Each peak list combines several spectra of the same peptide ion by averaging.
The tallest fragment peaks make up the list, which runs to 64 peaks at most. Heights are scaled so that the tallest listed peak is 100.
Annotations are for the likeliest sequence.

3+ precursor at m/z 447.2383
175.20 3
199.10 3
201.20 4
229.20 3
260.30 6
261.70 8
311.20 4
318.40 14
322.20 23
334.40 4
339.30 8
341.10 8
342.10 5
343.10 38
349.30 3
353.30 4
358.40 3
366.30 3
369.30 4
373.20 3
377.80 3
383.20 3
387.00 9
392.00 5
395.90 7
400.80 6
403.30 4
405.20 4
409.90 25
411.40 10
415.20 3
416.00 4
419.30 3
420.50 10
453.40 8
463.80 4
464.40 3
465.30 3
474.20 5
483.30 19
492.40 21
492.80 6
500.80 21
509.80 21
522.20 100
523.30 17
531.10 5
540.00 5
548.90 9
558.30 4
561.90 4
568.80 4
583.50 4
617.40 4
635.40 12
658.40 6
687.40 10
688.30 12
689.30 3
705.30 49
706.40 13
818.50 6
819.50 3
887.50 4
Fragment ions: y1 +R 175.20; y2 +F 322.20; y4 +SL 522.20; y5 +I 635.40; y5^2+ 318.40; y7^2+ +GF 420.50; y8^2+ +S 463.80; y9^2+ +G 492.40; y10^2+ +L 548.90; b6 558.30; b7 +F 705.30; b8 +I 818.50; b8^2+ 409.90; b9^2+ +S 453.40; b10^2+ +L 509.80; y5-H2O 617.40; y7-H2O^2+ 411.40; b7-NH3 688.30; b10-H2O^2+ 500.80; b5-H2O or y9-H2O^2+ 483.30; y4 iso1 523.30; b7-NH3 iso1 689.30; b7 iso1 706.40; b8 iso1 819.50
Possible peptides: {"ENLGSGFISLFR": "99%"}
Monoisotopic mass: 1338.6932 Da
Matched intensity: 65%
Protein: Signal recognition particle receptor FtsY (ftsY, P10121)
Stretches of unproven order: E1-N2

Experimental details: The biological material was derived from Escherichia coli. Fragmentation = CID. Low-resolution MS/MS; allow 0.5 m/z on fragment masses.